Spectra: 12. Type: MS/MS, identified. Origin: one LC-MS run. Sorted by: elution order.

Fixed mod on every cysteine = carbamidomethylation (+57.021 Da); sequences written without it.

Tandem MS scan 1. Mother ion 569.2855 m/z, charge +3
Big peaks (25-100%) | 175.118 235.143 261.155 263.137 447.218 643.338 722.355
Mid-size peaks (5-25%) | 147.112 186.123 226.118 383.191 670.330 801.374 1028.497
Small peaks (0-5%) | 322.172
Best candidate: VYTEGKGEAQPVADNK (fairly high)
Formula: C73H116N20O27; Precursor mass error: +1.6 ppm; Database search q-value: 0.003
Assigned peaks:
235.143,a2
643.338,y6
261.155,y2
722.355,y14^2+
447.218,y4
263.137,b2
186.123,int(GK)
147.112,y1
1028.497,y10
226.118,int(QP)
383.191,int(PVAD)
322.172,y6^2+

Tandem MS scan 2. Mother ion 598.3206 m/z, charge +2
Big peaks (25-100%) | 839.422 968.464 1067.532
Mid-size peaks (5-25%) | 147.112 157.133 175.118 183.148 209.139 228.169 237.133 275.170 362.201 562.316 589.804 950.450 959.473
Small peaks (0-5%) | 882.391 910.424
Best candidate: KVEGGYSLSGAK (high)
Formula: C52H86N14O18; Precursor mass error: +1.8 ppm; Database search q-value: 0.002
Assigned peaks:
968.464,y10
1067.532,y11
839.422,y9
362.201,y4
589.804,p-NH3^2+
950.450,y10-H2O
147.112,y1
228.169,b2
562.316,y6
275.170,y3

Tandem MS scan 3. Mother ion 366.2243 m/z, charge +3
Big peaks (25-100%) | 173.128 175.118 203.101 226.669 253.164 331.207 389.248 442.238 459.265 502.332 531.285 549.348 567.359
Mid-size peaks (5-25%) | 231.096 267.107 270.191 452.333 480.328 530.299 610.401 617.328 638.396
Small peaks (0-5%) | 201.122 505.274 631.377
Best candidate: IRPISAQGVR (high)
Formula: C47H85N17O13; Precursor mass error: -0.2 ppm; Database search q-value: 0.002
Assigned peaks:
331.207,y3
175.118,y1
173.128,int(IS-CO)
459.265,y4
549.348,b5-H2O
442.238,y4-NH3
567.359,b5
253.164,b2-NH3
480.328,b4
617.328,y6
530.299,y5
452.333,a4
638.396,b6
270.191,b2
610.401,a6
201.122,int(IS)

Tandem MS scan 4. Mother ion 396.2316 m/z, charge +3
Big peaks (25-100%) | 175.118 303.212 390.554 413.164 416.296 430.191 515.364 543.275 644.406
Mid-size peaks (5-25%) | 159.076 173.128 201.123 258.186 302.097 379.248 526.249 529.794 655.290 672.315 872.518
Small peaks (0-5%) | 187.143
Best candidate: KGEDIEVLKR (high)
Formula: C51H91N15O17; Precursor mass error: +1.0 ppm; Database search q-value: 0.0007
Assigned peaks:
416.296,y3
515.364,y4
390.554,p-NH3^3+
175.118,y1
644.406,y5
303.212,y2
430.191,b4
413.164,b4-NH3
543.275,b5
529.794,y9^2+
672.315,b6
302.097,int(GED)
379.248,y6^2+
258.186,y4^2+
872.518,y7
526.249,b5-NH3
655.290,b6-NH3

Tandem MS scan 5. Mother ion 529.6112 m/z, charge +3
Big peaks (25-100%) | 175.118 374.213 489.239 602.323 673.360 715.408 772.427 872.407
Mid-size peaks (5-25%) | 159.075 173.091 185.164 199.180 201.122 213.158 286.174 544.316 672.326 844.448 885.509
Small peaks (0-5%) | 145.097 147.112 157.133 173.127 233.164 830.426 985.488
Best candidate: ASADKQAAELIDQAR (high)
Formula: C65H111N21O25; Precursor mass error: +3.6 ppm; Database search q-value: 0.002
Assigned peaks:
489.239,y4
602.323,y5
374.213,y3
715.408,y6
175.118,y1
872.407,b9
844.448,y7
672.326,b7
159.075,b2
985.488,b10
Probable co-eluting peptide: TAIVEGLAQR/2 at m/z 529.30, with b2 173.091, b3 286.174, y5 544.316, y6 673.360, y7 772.427, y8 885.509

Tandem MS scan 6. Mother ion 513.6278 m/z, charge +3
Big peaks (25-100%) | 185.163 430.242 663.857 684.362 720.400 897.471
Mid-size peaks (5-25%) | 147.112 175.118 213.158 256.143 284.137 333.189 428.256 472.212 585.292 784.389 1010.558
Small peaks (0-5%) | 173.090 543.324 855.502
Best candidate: VLAERDPSKLPWK (high)
Formula: C71H115N19O19; Precursor mass error: -0.1 ppm; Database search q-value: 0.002
Assigned peaks:
663.857,y11^2+
185.163,a2
430.242,y3
720.400,y12^2+
684.362,b6
284.137,int(PW)
213.158,b2
428.256,y7^2+
472.212,int(AERD)
256.143,int(PW-CO)
147.112,y1
333.189,y2
543.324,y4
855.502,y7

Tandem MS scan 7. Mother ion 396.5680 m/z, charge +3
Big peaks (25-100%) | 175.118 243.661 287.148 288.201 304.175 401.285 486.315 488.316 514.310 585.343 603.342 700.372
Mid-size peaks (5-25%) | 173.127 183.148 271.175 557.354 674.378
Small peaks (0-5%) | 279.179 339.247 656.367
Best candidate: FRPIADSLLR (high)
Formula: C54H90N16O14; Precursor mass error: -0.1 ppm; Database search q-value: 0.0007
Assigned peaks:
288.201,y2
488.316,y4
514.310,b4
603.342,y5
287.148,b2-NH3
175.118,y1
401.285,y3
486.315,a4
304.175,b2
585.343,b5
700.372,b6
557.354,a5
271.175,y2-NH3
674.378,y6
656.367,y6-H2O

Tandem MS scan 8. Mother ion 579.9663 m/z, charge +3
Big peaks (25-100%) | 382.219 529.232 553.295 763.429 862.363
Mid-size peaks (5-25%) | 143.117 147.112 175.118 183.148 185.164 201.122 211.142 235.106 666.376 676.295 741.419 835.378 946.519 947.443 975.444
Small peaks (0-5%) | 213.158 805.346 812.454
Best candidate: RAGEDFEGIPIYGSVK (high)
Formula: C78H120N20O25; Precursor mass error: +2.1 ppm; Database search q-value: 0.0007
Assigned peaks:
862.363,b8
763.429,y7
553.295,y5
529.232,b5
382.219,y7^2+
183.148,int(IP-CO)
975.444,b9
676.295,b6
147.112,y1
666.376,y6
211.142,int(IP)
805.346,b7

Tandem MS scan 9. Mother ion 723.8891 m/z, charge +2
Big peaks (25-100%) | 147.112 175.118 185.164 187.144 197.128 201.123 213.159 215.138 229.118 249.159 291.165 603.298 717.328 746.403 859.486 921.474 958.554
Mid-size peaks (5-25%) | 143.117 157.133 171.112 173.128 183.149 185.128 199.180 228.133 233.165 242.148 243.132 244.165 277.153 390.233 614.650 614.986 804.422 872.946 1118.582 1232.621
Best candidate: LTNCVIQEVVSGK (fairly high)
Formula: C61H107N17O21S; Precursor mass error: +6.1 ppm; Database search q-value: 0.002
Assigned peaks:
859.486,y8
291.165,y3
215.138,b2
147.112,y1
187.144,a2
746.403,y7
197.128,b2-H2O
958.554,y9
1118.582,y10
1232.621,y11
390.233,y4

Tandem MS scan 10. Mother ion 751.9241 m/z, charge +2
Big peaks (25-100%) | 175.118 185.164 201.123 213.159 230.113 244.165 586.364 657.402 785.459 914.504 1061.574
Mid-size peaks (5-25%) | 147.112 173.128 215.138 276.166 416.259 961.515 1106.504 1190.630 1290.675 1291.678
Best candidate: VLTQFEQAGILQR (high)
Formula: C67H111N19O20; Precursor mass error: +5.6 ppm; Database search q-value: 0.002
Assigned peaks:
1061.574,y9
175.118,y1
185.164,a2
213.159,b2
914.504,y8
230.113,int(TQ)
657.402,y6
586.364,y5
785.459,y7
416.259,y3
1291.678,y11 isotope
1290.675,y11
215.138,int(LT)

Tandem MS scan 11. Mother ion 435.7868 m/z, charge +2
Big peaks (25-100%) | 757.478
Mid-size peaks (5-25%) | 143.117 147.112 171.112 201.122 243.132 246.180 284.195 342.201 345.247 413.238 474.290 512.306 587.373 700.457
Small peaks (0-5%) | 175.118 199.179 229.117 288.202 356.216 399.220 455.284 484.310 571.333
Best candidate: IGLLEVVK (high)
Formula: C41H75N9O11; Precursor mass error: +0.5 ppm; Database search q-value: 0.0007
Assigned peaks:
757.478,y7
587.373,y5
700.457,y6
171.112,b2
474.290,y4
413.238,int(GLLE)
201.122,int(EV-CO)
246.180,y2
284.195,b3
243.132,int(LE)
345.247,y3
143.117,a2
147.112,y1
342.201,int(LEV)
229.117,int(EV)
356.216,int(LLE)
455.284,int(LLEV)

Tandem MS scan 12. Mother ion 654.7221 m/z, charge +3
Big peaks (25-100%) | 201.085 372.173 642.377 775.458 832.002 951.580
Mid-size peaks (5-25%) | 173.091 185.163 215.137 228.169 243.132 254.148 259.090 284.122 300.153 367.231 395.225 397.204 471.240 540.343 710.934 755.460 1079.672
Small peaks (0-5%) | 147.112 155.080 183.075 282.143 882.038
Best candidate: EAVIEEIVKPVLPADLVK (high)
Formula: C91H156N20O27; Precursor mass error: -0.2 ppm; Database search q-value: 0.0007
Assigned peaks:
951.580,y9
642.377,y6
372.173,int(IEE)
775.458,y14^2+
201.085,b2
832.002,y15^2+
173.091,a2
243.132,int(IE)
471.240,int(VIEE)
710.934,y13^2+
259.090,int(EE)
284.122,int(PAD)
1079.672,y10
755.460,y7
540.343,y10^2+
395.225,b4-H2O
397.204,int(LPAD)
228.169,y2-H2O
300.153,b3
215.137,int(IE-CO)
282.143,b3-H2O
183.075,b2-H2O
147.112,y1

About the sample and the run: The protease here was trypsin. Instrument used: Q Exactive.